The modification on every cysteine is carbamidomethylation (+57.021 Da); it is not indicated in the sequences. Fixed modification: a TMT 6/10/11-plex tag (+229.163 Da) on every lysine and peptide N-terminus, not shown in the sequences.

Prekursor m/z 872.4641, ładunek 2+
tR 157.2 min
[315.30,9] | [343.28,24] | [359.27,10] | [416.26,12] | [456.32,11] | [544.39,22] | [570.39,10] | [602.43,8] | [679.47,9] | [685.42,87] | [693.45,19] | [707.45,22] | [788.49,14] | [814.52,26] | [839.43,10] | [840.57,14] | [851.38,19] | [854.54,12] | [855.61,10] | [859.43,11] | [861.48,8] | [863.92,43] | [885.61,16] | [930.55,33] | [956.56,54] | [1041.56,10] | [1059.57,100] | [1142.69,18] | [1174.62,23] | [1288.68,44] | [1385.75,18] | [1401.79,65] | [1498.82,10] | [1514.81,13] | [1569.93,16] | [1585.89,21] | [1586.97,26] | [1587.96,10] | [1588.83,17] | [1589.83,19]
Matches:
- ILNDEAAWNELAR 0.99
Formula: C74[13C]4H123N20[15N]O24
Calculated mass: 1742.9154 Da
Error: -1.0 ppm
Share of listed intensity explained: 71%
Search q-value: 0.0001
Source protein: WD repeat-containing protein 19 (WDR19, Q8NEZ3)
Neutral mass: 1742.914 Da
Identified fragments: 315.30 (a1), 343.28 (b1), 359.27 (y3), 456.32 (b2), 570.39 (b3), 602.43 (y5), 685.42 (b4), 788.49 (y6), 814.52 (b5), 859.43 (y7), 863.92 (parent-H2O++), 885.61 (b6), 930.55 (y8), 956.56 (b7), 1041.56 (y9-H2O), 1059.57 (y9), 1142.69 (b8), 1174.62 (y10), 1288.68 (y11), 1385.75 (b10), 1401.79 (y12), 1498.82 (b11), 1569.93 (b12)

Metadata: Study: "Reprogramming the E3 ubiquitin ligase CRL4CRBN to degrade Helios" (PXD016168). Sample origin: Homo sapiens. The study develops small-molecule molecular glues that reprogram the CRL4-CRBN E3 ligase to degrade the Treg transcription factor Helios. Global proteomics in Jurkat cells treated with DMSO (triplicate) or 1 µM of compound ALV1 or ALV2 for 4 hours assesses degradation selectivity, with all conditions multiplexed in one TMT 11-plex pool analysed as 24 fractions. Sample conditions: run type: fraction series; strain: Jurkat; material: cells; health: T-cell acute lymphoblastic leukemia cell line; time: 4 hours; tmt channels: vehicle (DMSO) x3, ALV1 1 µM, ALV2 1 µM; fraction: 14. Digest: trypsin. Recorded with CID fragmentation (instrument: Orbitrap Fusion Lumos). Fragment tolerance: 0.5 m/z.